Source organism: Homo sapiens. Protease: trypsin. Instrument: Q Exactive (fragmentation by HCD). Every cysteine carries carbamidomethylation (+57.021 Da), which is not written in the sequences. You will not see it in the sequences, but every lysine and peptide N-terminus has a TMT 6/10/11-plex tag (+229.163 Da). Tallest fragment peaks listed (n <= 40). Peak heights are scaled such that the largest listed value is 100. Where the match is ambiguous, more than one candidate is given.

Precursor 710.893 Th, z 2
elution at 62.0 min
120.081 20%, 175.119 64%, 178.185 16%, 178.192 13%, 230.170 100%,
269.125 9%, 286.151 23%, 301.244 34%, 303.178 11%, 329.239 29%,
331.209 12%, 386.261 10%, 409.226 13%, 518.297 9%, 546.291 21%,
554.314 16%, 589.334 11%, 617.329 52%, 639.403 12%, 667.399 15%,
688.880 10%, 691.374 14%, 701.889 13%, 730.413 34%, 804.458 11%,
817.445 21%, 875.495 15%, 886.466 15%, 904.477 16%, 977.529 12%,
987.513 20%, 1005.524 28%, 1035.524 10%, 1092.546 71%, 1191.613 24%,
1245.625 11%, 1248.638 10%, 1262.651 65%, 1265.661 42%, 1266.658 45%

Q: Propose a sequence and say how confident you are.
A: VGCALSSTIQR
Probability correct: 0.99

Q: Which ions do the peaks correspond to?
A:
| m/z | ion |
|---|---|
| 175.119 | y1 |
| 230.170 | tag ion |
| 286.151 | y2-NH3 |
| 301.244 | a1 |
| 303.178 | y2 |
| 329.239 | b1 |
| 386.261 | b2 |
| 518.297 | a3 |
| 546.291 | b3 |
| 589.334 | a4 |
| 617.329 | b4 |
| 691.374 | y6 |
| 701.889 | parent-H2O++ |
| 730.413 | b5 |
| 804.458 | y7 |
| 817.445 | b6 |
| 875.495 | y8 |
| 886.466 | b7-H2O |
| 904.477 | b7 |
| 977.529 | a8 |
| 987.513 | b8-H2O |
| 1005.524 | b8 |
| 1035.524 | y9 |
| 1092.546 | y10 |

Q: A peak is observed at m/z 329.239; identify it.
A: The annotation at m/z 329.239 is b1, which stands for the first residue (V), charge 1+.

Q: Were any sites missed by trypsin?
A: Zero missed sites.

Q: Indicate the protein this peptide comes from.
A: Methanethiol oxidase (SELENBP1, Q13228), residues 266 to 276.

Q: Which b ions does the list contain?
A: b1, b2, b3, b4, b5, b6, b7 and b8.